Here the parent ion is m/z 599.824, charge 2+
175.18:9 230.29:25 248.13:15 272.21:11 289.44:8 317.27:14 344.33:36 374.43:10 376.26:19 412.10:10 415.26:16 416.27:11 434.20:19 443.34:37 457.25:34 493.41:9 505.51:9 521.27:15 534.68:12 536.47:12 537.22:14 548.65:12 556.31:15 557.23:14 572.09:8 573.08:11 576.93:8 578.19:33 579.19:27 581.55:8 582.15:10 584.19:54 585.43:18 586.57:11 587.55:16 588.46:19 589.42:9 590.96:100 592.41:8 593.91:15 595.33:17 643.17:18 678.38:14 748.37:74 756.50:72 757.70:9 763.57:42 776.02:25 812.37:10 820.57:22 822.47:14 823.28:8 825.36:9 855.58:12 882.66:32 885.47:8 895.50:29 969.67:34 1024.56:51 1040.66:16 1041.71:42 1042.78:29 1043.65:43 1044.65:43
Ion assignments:
m/z 175.18: y1 +R
m/z 678.38: y5
m/z 825.36: y6 +F
m/z 882.66: y7 +G
m/z 317.27: b1 +[TMT6plex]-S
m/z 374.43: b2 +G
m/z 521.27: b3 +F
m/z 578.19: b4 +G
m/z 748.37: b5 +K[Acetyl]
m/z 895.50: b6 +F
m/z 1024.56: b7 +E
m/z 434.20: y3-NH3
m/z 493.41: a3
m/z 590.96: p-H2O++
Sequences that fit:
  [TMT6plex]-SGFGK[Acetyl]FER (99%)
Modifications: a TMT 6/10/11-plex tag on the N-terminus and acetylation on K5 | Molecular formula: C52[13C]4H84N13[15N]O15 | Intensity explained: 30% | Cleavages seen: 7 of 7 | Measured neutral mass: 1197.633 Da | Residues whose order the peaks leave open: none

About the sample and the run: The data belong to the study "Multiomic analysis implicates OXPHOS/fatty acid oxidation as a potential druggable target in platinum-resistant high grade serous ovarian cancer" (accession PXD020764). Source species: Homo sapiens. Sample conditions: material: cells; health: high grade serous ovarian cancer; extract: acetyl-lysine peptide enrichment (acetylome); multiplexed conditions: cell line pairs (platinum-sensitive and resistant), carboplatin 8 h, 24 h or vehicle, plus bridge channel. The digesting enzyme was trypsin. The instrument was Orbitrap Fusion, and the fragmentation method was CID. MS2 resolution: low (0.5 m/z tolerance).